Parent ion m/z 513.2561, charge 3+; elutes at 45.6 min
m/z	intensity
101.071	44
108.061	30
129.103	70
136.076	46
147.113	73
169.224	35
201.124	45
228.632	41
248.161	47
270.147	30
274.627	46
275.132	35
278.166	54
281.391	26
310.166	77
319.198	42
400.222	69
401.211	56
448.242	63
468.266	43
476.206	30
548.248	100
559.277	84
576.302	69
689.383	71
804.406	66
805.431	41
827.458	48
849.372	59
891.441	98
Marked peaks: 147.113 y1 +K | 248.161 y2 +T | 319.198 y3 +A | 448.242 y4 +E | 576.302 y5 +Q | 689.383 y6 +I | 804.406 y7 +D | 891.441 y8 +S | 401.211 b3 +[Carbamidomethyl]-TKN | 548.248 b4 +M[Oxidation] | 274.627 b4^2 | 849.372 b7 +VSD | 129.103 y1-H2O | 559.277 y5-NH3 | 270.147 b2-NH3 | 101.071 immonium Q
Putative IDs:
1) [Carbamidomethyl]-TKNM[Oxidation]VSDIQEATK: 0.40
2) TK[Carbamidomethyl]NM[Oxidation]VSDIQEATK: 0.30
3) something else: 0.30
Localization is not certain.

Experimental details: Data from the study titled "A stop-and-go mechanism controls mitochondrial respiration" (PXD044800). Sample species: Saccharomyces cerevisiae. Sample conditions: material: mitochondria. Proteolysis was carried out with trypsin. Spectra were acquired on Orbitrap Exploris 480.